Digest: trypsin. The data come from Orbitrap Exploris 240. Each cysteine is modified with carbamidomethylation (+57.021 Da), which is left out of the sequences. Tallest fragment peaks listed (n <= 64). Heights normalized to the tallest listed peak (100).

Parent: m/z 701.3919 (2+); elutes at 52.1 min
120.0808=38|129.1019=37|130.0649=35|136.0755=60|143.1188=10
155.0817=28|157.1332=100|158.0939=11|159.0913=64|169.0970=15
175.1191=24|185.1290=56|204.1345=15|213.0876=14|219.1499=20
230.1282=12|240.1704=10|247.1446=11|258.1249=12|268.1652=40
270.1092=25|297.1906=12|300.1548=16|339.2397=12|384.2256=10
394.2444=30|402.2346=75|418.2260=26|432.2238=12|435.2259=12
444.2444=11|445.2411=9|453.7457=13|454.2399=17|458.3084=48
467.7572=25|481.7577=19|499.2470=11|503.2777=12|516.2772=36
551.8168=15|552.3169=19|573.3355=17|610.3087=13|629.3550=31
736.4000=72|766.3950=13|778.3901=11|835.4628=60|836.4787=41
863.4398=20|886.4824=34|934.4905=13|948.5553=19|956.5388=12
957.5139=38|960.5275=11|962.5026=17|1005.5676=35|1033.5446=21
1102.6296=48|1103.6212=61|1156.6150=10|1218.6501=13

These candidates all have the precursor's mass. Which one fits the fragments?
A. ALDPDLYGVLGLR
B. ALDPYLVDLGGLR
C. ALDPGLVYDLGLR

ALDPGLVYDLGLR, listed as C. Number of matched b and y ions: 7 for A, 6 for B and 11 for C.

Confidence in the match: firm
Annotation:
ion	m/z
imm(Y)	136.0755
a2	157.1332
y1-NH3	158.0939
y1	175.1191
b2	185.1290
int PGL	268.1652
int DPG	270.1092
b3	300.1548
y4	458.3084
y10^2+	551.8168
y10^2+ 13C	552.3169
y5	573.3355
y6	736.4000
y7	835.4628
y8	948.5553
y9	1005.5676
y10	1102.6296